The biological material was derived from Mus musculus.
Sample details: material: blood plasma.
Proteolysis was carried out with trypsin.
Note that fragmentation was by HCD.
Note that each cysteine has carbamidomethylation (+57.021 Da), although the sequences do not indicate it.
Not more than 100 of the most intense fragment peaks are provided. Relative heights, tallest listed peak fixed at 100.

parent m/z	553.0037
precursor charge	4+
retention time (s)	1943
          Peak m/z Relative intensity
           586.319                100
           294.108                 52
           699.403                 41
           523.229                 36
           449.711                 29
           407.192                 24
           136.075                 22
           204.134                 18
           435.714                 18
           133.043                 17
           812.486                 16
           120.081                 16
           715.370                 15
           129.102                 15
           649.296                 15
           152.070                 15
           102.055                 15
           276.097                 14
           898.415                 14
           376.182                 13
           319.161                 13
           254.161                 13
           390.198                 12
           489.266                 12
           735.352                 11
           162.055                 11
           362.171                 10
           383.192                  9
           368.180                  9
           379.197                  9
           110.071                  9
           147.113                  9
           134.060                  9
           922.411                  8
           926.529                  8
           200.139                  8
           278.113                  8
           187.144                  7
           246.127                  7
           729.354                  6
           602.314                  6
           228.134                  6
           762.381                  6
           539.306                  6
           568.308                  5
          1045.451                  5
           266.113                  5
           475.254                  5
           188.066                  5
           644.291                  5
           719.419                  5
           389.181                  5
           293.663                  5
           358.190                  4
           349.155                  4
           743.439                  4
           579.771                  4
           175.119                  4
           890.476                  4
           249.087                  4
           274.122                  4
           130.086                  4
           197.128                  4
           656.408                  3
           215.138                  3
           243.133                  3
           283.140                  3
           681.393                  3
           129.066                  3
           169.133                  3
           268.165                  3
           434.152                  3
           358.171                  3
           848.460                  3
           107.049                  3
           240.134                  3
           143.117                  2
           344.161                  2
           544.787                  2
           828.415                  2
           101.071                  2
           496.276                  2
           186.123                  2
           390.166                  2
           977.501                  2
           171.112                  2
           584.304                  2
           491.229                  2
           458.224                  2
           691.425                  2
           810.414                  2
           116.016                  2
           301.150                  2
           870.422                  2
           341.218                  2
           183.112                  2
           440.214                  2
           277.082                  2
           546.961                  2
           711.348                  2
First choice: RPHETGGYM[Oxidation]LECLCLGN[Deamidated]GK - confident, 99%
Molecular formula: C91H145N27O31S3 | Error: +4.3 ppm | Bonds covered: 13 of 18 | Protein match: Fibronectin (Fn1, P11276) | Organism: Mus musculus | Order not fixed by the main ion series: R1-P2, H3-G7
Explained peaks:
m/z 147.113: y1+
m/z 204.134: y2+
m/z 319.161: y3+
m/z 376.182: y4+
m/z 489.266: y5+
m/z 649.296: y6+
m/z 762.381: y7+
m/z 922.411: y8+
m/z 254.161: b2+
m/z 735.352: b7+
m/z 368.180: b7++
m/z 898.415: b8+
m/z 449.711: b8++
m/z 1045.451: b9+
m/z 523.229: b9++
m/z 349.155: b9+++
m/z 579.771: b10++
m/z 644.291: b11++
m/z 129.102: y1-H2O+
m/z 130.086: y1-NH3+
m/z 186.123: y2-H2O+
m/z 301.150: y3-H2O+
m/z 358.171: y4-H2O+
m/z 870.422: a8+
m/z 278.113: GGY internal
m/z 390.166: M[Oxidation]LE internal
m/z 434.152: CLC internal
m/z 102.055: immonium E
m/z 110.071: immonium H
m/z 133.043: immonium C(cam)
m/z 136.075: immonium Y